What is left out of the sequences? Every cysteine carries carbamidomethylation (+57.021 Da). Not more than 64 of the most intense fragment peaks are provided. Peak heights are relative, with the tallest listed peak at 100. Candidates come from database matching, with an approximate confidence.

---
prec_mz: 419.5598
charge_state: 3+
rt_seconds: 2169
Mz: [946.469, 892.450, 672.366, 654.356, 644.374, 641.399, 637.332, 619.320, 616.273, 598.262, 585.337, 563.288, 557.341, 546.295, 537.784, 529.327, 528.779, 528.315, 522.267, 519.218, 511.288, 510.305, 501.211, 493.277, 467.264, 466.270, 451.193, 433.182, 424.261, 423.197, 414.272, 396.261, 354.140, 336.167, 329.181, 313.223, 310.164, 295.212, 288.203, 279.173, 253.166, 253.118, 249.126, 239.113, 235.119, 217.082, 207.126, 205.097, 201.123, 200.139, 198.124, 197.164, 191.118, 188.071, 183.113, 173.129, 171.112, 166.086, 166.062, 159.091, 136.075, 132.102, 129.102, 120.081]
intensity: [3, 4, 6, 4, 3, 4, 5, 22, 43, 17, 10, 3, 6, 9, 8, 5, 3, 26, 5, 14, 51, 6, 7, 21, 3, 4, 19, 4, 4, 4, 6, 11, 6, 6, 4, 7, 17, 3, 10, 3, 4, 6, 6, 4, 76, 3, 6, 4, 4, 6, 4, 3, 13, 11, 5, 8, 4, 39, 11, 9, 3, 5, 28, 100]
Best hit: KALTNLPHTDF
P(correct): 99%
Modifications: none
Chemical formula: C57H89N15O17
Matched intensity: 64%
Source protein: Eukaryotic translation initiation factor 3 subunit K (EIF3K, Q9UBQ5)
Residues: 72-82
Taxon: Homo sapiens
Measured neutral mass: 1255.658 Da
Order taken from the database: K1-A2, H8-D10
Explained peaks:
y1 166.086
y4 519.218
y5 616.273
b2 200.139
b3 313.223
b4 414.272
b5 528.315
b6 641.399
b10++ 546.295
y4-H2O 501.211
y5-H2O 598.262
b2-NH3 183.113
b3-H2O 295.212
b4-H2O 396.261
b5-H2O 510.305
b5-NH3 511.288
b10-NH3++ 537.784
internal-PH-CO 207.126
internal-TD 217.082
internal-PH 235.119
internal-HT 239.113
internal-LTN 329.181
internal-PHT 336.167
internal-HTD 354.140
internal-PHTD 451.193
immonium F 120.081

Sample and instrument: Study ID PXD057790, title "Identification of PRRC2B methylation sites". Origin (species): Homo sapiens. The sample: strain: HEK 293T; extract: chymotrypsin digest. Proteolysis: chymotrypsin. Instrument and fragmentation method: Q Exactive, HCD.